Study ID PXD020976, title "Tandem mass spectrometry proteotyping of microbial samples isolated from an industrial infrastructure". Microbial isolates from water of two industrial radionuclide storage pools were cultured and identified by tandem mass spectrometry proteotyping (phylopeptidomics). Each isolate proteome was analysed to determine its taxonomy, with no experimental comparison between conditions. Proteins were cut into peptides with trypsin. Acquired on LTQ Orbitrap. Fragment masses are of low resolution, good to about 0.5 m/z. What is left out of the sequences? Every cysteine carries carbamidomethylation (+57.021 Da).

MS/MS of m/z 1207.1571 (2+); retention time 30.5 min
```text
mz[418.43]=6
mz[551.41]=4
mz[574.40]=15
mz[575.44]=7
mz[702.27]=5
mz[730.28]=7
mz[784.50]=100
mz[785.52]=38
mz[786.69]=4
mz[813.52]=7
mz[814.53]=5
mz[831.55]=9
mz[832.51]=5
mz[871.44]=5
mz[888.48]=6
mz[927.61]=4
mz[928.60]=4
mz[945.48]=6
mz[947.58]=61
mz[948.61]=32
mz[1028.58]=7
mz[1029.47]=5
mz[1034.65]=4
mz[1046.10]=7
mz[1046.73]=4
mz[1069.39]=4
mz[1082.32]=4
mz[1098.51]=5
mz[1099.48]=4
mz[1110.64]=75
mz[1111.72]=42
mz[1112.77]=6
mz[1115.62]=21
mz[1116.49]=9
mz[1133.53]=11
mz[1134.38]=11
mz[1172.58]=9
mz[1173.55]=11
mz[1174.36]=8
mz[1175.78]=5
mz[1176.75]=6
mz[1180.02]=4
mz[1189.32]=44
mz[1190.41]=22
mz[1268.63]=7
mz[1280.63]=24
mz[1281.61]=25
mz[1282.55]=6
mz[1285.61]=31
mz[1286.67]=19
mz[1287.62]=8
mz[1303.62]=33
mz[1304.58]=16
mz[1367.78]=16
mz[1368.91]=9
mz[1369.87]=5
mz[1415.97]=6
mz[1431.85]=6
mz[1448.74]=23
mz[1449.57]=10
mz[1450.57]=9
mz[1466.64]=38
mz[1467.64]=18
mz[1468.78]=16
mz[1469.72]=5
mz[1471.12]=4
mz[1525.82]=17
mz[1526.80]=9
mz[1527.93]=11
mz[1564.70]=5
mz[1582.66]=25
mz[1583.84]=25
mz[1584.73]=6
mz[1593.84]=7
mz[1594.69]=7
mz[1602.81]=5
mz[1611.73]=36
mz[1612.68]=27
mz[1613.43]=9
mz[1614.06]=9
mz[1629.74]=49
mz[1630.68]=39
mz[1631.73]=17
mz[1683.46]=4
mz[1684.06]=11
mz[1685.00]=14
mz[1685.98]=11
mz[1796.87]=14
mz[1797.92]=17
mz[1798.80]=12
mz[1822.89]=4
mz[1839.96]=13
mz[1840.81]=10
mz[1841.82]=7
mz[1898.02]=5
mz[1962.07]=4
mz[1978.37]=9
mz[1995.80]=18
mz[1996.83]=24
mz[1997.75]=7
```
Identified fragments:
y4: 418.43
y6 +GV: 574.40
y8 +PI: 784.50
y9 +Y: 947.58
y10 +Y: 1110.64
y12 +GI: 1280.63
y13 +S: 1367.78
y15 +GT: 1525.82
y16 +G: 1582.66
y17 +T: 1684.06
y18 +L: 1796.87
b6: 730.28
b7 +T: 831.55
b8 +G: 888.48
b9 +G: 945.48
b11 +TS: 1133.53
b13 +GI: 1303.62
b14 +Y: 1466.64
b15 +Y: 1629.74
b17 +PI: 1839.96
b19 +GV: 1995.80
y16-18: 1564.70
b7-18: 813.52
b8-17: 871.44
b9-18: 927.61
b10-18: 1028.58
b11-18: 1115.62
b12-18: 1172.58
b12-17: 1173.55
b13-18: 1285.61
b14-18: 1448.74
b15-18: 1611.73
b17-17: 1822.89
a6: 702.27
y6+i: 575.44
y8+i: 785.52
b7+i: 832.51
y9+i: 948.61
y10+i: 1111.72
b12-17+i: 1174.36
b13+i: 1304.58
y13+i: 1368.91
b14-18+i: 1449.57
b14+i: 1467.64
y15+i: 1526.80
y16+i: 1583.84
b15+i: 1630.68
y17+i: 1685.00
y18+i: 1797.92
b17+i: 1840.81
b19+i: 1996.83
Putative peptide: EFINILTGGTSGIYYPIGVALSK
Conf.: secure
Molecular formula: C113H177N25O33 | Monoisotopic mass: 2412.2941 Da | Precursor mass error: +2.3 ppm | Bonds covered: 12 of 22 | Source protein: TAXI family TRAP transporter solute-binding subunit (RGQ30_09390, A0AA86MAW4) | Residues: 28-50 | Measured neutral mass: 2412.300 Da | Termini: one end was not made by the enzyme